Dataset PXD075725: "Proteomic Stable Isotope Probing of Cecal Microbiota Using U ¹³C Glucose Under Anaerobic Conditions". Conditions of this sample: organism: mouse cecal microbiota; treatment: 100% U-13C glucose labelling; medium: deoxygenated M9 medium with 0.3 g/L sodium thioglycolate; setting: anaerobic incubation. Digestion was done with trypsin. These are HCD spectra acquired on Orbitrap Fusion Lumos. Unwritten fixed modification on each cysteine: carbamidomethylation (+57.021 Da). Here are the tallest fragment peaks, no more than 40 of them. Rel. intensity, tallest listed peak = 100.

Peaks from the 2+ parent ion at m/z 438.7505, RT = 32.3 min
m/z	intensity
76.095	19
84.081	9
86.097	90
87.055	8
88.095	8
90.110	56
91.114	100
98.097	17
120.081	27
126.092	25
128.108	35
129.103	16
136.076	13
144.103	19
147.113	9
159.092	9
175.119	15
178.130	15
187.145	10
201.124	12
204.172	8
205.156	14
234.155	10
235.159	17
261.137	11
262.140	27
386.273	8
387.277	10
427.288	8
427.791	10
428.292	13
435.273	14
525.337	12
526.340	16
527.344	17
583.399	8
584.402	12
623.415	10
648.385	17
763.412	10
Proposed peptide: LDNVLFR (30%) or IDNVIFR (30%) or LDNVIFR (30%)
The sequence fits with Ile and with Leu.
Peak identities (first sequence):
| m/z | ion |
|---|---|
| 86.097 | imm. L/I |
| 87.055 | imm. N |
| 120.081 | imm. F |
| 175.119 | y1 |
| 201.124 | a2 |
| 435.273 | y3 |
| 648.385 | y5 |
| 763.412 | y6 |